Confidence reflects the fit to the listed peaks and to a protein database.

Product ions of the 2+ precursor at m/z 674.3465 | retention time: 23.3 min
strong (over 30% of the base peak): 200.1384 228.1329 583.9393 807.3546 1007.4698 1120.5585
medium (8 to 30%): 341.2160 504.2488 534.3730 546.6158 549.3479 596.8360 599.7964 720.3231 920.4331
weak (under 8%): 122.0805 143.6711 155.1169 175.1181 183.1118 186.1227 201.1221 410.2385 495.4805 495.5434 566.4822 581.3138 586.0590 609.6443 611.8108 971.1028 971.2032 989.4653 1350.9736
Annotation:
| m/z | ion |
|---|---|
| 175.12 | y1 |
| 504.25 | y4 |
| 720.32 | y6 |
| 807.35 | y7 |
| 920.43 | y8 |
| 1007.47 | y9 |
| 1120.56 | y10 |
| 228.13 | b2 |
| 341.22 | b3 |
| 989.47 | y9-18 |
| 410.24 | b4-18 |
| 200.14 | a2 |
| 183.11 | int. IS-18 |
| 201.12 | int. IS |
Peptide: NLISISTDSNQR [near certain]
Modified residues: none
Error: -0.4 ppm
Bond coverage: 7 of 11
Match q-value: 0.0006
Source protein: Cilia- and flagella-associated protein 52 (SS50377_19120, V6LAZ7)
Location: 30-41
Stretches of unproven order: N1-L2, T7-D8, S9-Q11

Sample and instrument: Taxonomy: Spironucleus salmonicida. Recorded for this sample: extract: native anti-HA co-immunoprecipitation eluate. Proteolysis: trypsin. Tandem mass spectra were obtained on Orbitrap Fusion Lumos.